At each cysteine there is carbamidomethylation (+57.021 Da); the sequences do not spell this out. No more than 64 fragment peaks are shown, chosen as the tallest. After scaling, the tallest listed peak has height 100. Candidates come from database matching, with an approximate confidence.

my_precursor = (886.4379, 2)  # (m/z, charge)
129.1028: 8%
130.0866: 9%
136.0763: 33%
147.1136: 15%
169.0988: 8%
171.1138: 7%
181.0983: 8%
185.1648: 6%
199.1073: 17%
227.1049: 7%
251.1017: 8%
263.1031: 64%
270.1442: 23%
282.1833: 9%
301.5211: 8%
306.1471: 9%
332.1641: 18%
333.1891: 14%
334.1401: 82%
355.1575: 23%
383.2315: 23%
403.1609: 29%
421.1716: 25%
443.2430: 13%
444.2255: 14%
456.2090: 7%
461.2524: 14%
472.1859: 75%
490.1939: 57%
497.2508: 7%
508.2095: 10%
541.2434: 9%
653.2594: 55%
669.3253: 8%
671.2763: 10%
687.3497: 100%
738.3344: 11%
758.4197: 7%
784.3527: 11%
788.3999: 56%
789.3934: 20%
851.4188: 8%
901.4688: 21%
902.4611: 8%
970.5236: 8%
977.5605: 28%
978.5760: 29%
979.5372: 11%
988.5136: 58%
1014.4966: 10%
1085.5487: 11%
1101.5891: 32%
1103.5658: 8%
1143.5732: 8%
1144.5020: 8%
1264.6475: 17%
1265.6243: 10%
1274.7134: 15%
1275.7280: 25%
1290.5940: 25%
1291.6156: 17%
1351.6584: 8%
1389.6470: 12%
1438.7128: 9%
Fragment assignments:
ion	m/z
y(1) +K	147.1136
y(2) +W	333.1891
y(3) +Q	461.2524
y(5) +PE	687.3497
y(6) +T	788.3999
y(7) +L	901.4688
y(8) +S	988.5136
y(9) +L	1101.5891
y(10) +Y	1264.6475
y(12) +SS	1438.7128
b(2) +(+27.99)-YA	263.1031
b(3) +A	334.1401
b(4) +S	421.1716
b(5) +S	508.2095
b(6) +Y	671.2763
b(7) +L	784.3527
y(1)-18	129.1028
y(1)-17	130.0866
y(3)-18	443.2430
y(3)-17	444.2255
y(5)-18	669.3253
b(4)-18	403.1609
b(5)-18	490.1939
b(6)-18	653.2594
a(3)	306.1471
int TP-28	171.1138
int TP-18	181.0983
int TP	199.1073
int PE	227.1049
int SY	251.1017
int TPEQ	456.2090
int PEQW	541.2434
immonium Y	136.0763
Peptide: (+27.99)-YAASSYLSLTPEQWK
Probability: 90%
Lower-ranked matches: -
Chemical formula: C82H118N18O26 | Calculated monoisotopic mass: 1770.8465 Da | Precursor error: +8.3 ppm | Explained intensity: 63% | Bond coverage: 12 of 14 | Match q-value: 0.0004

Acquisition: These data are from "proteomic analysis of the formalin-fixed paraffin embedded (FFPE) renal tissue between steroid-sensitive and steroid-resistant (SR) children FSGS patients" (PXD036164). This sample is of Homo sapiens origin. Sample details: material: kidney biopsy, formalin-fixed paraffin-embedded; clinical group: focal segmental glomerulosclerosis (children). The proteins were cleaved with trypsin. Spectra were acquired by HCD fragmentation; the instrument was Q Exactive HF.